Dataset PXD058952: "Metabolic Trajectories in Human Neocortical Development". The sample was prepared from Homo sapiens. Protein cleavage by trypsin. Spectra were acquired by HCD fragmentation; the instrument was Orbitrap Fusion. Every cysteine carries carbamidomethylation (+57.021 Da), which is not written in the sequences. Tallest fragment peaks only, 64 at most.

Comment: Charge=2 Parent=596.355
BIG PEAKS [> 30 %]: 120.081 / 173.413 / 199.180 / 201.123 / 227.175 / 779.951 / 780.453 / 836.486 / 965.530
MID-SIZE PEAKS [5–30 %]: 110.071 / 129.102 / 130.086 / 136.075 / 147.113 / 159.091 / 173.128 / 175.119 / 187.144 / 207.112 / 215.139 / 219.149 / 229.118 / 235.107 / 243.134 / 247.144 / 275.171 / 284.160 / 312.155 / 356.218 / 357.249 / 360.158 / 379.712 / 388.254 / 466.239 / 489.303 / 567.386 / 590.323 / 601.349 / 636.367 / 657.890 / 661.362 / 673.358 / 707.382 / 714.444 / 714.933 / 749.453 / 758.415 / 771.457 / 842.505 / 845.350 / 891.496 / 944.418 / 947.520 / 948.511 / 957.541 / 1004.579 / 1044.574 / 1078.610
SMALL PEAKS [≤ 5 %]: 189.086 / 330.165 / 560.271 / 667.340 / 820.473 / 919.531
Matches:
1) LIESLFTIQK [99%]
Theoretical neutral mass: 1190.6911 Da
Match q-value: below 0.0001
Protein match: General transcription factor 3C polypeptide 1 (GTF3C1, Q12789)
Taxon: Homo sapiens
Measured neutral mass: 1190.695 Da
Order taken from the database: none
Peak annotations: 120.081 is F immonium, 129.102 is y1-H2O, 130.086 is y1-NH3, 147.113 is y1, 173.128 is internal SL-CO, 187.144 is internal TI-CO, 199.180 is a2, 201.123 is internal SL, 215.139 is internal TI, 227.175 is b2, 243.134 is internal IE, 275.171 is y2, 312.155 is internal IES-H2O, 330.165 is internal IES, 356.218 is b3, 388.254 is y3, 489.303 is y4, 636.367 is y5, 749.453 is y6, 836.486 is y7, 947.520 is y8-H2O, 948.511 is y8-NH3, 965.530 is y8, 1078.610 is y9
Apparently also in the isolation window: FSDQFPLPLK, 2+, precursor 596.33. Ions: 235.107 is b2, 357.249 is y3, 567.386 is y5, 957.541 is y8, 1044.574 is y9